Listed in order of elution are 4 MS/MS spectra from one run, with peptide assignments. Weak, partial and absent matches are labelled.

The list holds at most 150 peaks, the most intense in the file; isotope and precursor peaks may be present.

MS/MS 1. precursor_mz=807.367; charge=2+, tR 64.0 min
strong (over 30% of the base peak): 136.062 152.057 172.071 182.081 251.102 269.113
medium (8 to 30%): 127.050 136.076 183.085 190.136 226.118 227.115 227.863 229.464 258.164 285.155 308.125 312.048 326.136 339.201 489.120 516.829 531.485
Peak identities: 136.076 [imm Y], 172.071 [b2], 182.081 [y1], 183.085 [y1 M+1], 251.102 [y2-H2O], 269.113 [y2], 285.155 [b3], 308.125 [y3-H2O], 326.136 [y3]
Matches:
* GNIGTEDKTETAAGSY - 0.75

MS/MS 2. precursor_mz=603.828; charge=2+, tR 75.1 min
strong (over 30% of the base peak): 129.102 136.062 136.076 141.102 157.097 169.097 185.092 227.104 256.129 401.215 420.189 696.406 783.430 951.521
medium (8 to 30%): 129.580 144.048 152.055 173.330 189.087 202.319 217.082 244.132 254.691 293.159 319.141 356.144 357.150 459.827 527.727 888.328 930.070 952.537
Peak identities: 157.097 [a2], 185.092 [b2], 256.129 [b3], 401.215 [y3], 696.406 [y6], 783.430 [y7], 951.521 [y9]
Matches:
* SPAPASPVVPER - 0.85
Modified residues: none; Theoretical neutral mass: 1205.6404 Da; Share of listed intensity explained: 39%; From protein: Coronin (AFUA_2G14270, Q4X093); Protein positions: 532-543

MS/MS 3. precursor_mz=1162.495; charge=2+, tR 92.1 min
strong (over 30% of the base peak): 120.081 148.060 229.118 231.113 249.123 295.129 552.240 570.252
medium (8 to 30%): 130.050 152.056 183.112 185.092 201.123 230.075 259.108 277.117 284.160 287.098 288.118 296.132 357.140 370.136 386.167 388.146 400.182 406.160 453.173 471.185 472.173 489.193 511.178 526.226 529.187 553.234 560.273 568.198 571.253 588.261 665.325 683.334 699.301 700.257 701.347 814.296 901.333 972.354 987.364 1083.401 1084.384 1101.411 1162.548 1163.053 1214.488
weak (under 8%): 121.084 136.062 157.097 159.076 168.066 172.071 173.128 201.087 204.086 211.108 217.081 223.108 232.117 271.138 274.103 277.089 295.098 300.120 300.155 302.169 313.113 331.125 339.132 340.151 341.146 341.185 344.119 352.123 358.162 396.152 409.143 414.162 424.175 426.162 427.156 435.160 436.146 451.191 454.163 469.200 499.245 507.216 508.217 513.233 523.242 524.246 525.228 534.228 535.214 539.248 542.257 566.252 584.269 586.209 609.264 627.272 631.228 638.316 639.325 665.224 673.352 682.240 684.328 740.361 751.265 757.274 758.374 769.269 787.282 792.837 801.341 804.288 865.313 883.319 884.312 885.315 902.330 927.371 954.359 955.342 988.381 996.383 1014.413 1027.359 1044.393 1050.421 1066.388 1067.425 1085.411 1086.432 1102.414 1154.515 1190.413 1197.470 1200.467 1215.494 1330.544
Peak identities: 120.081 [imm F], 121.084 [imm F M+1], 130.050 [y1-H2O], 148.060 [y1], 157.097 [internal-PS-CO], 159.076 [internal-SA], 172.071 [b3], 173.128 [internal-TV-CO], 183.112 [internal-TV-H2O], 185.092 [internal-PS], 201.087 [internal-AE], 201.123 [internal-TV], 211.108 [internal-EV-H2O], 217.081 [internal-DT], 229.118 [internal-EV], 230.075 [internal-GGD], 274.103 [internal-GDT], 277.117 [y2-H2O], 284.160 [internal-TTV-H2O], 287.098 [b4], 288.118 [internal-SAE], 295.129 [y2], 296.132 [y2 M+1], 300.155 [internal-AEV], 302.169 [internal-TTV], 331.125 [internal-GGDT], 340.151 [internal-EVE-H2O], 344.119 [internal-DGGN], 357.140 [internal-PSGD], 358.162 [internal-EVE], 370.136 [b5-H2O], 388.146 [b5], 406.160 [y3-H2O], 424.175 [y3], 471.185 [b6-H2O], 489.193 [b6], 523.242 [y4], 529.187 [internal-PSGDDG], 570.252 [b7-H2O], 571.253 [b7-H2O M+1], 588.261 [b7], 673.352 [a8], 683.334 [b8-H2O], 701.347 [b8], 740.361 [b9-H2O], 758.374 [b9]
Matches:
* GGGDTTVIGGPSGDDGGNSAEVEFE - 0.90
Modified residues: none; Theoretical neutral mass: 2322.9724 Da; Share of listed intensity explained: 49%; From protein: GPI anchored protein, putative (AFUA_4G09600, Q4WPK6); Protein positions: 270-294

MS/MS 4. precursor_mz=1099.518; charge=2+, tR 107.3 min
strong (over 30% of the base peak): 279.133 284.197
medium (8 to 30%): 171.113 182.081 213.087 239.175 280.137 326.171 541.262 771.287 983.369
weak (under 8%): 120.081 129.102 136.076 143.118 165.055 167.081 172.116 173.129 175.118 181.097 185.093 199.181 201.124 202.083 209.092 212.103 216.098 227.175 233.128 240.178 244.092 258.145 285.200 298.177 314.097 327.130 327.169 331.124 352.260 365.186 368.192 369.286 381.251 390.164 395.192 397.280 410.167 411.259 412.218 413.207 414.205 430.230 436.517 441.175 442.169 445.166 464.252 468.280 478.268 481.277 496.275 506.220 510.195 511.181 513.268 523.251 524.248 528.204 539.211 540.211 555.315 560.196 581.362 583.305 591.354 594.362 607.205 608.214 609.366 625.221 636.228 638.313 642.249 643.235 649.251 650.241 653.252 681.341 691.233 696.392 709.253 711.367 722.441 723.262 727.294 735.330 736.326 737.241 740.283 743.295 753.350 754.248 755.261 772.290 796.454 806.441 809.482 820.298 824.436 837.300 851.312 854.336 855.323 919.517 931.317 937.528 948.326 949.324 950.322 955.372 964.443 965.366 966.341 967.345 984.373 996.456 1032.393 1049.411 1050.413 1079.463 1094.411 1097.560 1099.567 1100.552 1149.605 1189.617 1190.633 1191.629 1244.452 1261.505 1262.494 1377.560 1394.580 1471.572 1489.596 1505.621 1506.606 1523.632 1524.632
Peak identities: 136.076 [imm Y], 143.118 [a2], 171.113 [b2], 172.116 [b2 M+1], 173.129 [internal-LS-CO], 182.081 [y1], 185.093 [internal-PD-CO], 199.181 [internal-LL-CO], 201.124 [internal-LS], 202.083 [internal-NS], 212.103 [internal-PN], 213.087 [internal-PD], 216.098 [internal-SQ], 227.175 [internal-LL], 244.092 [internal-NE], 279.133 [y2], 280.137 [y2 M+1], 284.197 [b3], 285.200 [b3 M+1], 326.171 [internal-IPD], 327.130 [internal-DPN], 331.124 [internal-SNE], 369.286 [a4], 390.164 [y3-H2O], 397.280 [b4], 441.175 [internal-PNDN], 445.166 [internal-NSNE], 528.204 [internal-PNDNS], 539.211 [internal-PDPND], 540.211 [internal-PDPND M+1], 541.262 [internal-PDLSQ], 581.362 [a6], 591.354 [b6-H2O], 609.366 [b6], 638.313 [internal-PDLSQP], 642.249 [internal-PNDNSN], 653.252 [internal-PDPNDN], 722.441 [b7], 809.482 [b8], 820.298 [y7-H2O], 919.517 [b9-H2O], 937.528 [b9], 1032.393 [y9-NH3], 1049.411 [y9], 1050.413 [y9 M+1], 1149.605 [b11], 1244.452 [y11-NH3], 1261.505 [y11]
Matches:
* GLLIPDLSQPDPNDNSNEPY - 0.99
Modified residues: none; Theoretical neutral mass: 2197.0175 Da; Share of listed intensity explained: 59%; From protein: Tripeptidyl-peptidase sed2 (sed2, Q70J59); Protein positions: 314-333

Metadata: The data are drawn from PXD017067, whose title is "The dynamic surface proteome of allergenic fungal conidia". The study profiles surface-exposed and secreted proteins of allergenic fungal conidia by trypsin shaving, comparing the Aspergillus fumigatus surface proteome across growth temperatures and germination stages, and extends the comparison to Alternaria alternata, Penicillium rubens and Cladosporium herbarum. Live conidia washed in ammonium bicarbonate, shaved with trypsin for 5 min, filtered and dried; secreted proteins purified by C4 SPE and digested. Nano-RSLC C18 reversed-phase, Q Exactive Plus/HF, positive mode, Top10 DDA with HCD. Experimental condition: strain: CEA10; material: resting conidia. The enzyme used for digestion was trypsin.